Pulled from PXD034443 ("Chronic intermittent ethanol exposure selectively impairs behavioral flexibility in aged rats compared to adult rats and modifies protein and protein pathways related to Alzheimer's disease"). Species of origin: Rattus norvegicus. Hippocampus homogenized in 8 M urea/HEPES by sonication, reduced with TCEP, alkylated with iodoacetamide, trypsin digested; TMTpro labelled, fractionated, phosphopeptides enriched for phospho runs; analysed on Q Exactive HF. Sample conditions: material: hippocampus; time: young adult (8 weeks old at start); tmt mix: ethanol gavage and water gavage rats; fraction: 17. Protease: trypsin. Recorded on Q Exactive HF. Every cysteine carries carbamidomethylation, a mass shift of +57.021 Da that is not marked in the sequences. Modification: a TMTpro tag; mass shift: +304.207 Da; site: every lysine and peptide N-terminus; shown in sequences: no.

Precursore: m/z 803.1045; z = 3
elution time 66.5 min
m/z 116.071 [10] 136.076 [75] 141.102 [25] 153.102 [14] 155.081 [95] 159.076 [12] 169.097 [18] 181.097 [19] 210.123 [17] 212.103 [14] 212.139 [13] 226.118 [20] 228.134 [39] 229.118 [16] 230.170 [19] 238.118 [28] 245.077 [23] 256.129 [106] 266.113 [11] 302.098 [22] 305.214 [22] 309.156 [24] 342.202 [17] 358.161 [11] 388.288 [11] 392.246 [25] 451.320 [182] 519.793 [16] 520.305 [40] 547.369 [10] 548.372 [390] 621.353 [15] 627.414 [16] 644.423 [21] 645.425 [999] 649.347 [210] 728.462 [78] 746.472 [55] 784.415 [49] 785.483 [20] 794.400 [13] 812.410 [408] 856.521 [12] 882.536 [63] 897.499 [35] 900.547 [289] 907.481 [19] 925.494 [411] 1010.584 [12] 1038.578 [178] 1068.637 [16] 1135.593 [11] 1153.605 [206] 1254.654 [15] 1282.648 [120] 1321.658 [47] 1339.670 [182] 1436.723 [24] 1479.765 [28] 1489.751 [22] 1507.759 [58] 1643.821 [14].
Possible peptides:
#1 SQEYLLDEGPAPGTPPK (99%)
Formula: C96[13C]14H173N21[15N]4O34
Precursor error: -0.5 ppm
Share of listed intensity explained: 95%
Measured neutral mass: 2406.292 Da
Identified fragments:
- 645.425: y3
- 925.494: b5
- 812.410: b4
- 548.372: y2
- 900.547: y6
- 649.347: b3
- 1153.605: b7
- 1339.670: b9
- 451.320: y1
- 1038.578: b6
- 1282.648: b8
- 256.129: internal PGT
- 155.081: internal GP
- 728.462: y4-18
- 136.076: immonium Y
- 882.536: y6-18
- 1507.759: b11
- 746.472: y4
- 784.415: a4
- 1321.658: b9-18
- 520.305: b2
- 897.499: a5
- 238.118: internal PGT-18
- 1479.765: a11
- 392.246: b1
- 141.102: internal PA-28
- 1436.723: b10
- 245.077: internal DE
- 1489.751: b11-18
- 305.214: cleaved tag
- 302.098: internal DEG
- 785.483: y5-18
- 226.118: internal GPA
- 907.481: b5-18
- 169.097: internal PA
- 342.202: internal LLD
- 627.414: y3-18
- 229.118: internal LD
- 1068.637: y8
- 621.353: a3
- 1254.654: a8
- 1643.821: b13-18
- 794.400: b4-18
- 1010.584: a6
- 159.076: internal GT
- 358.161: internal LDE
- 1135.593: b7-18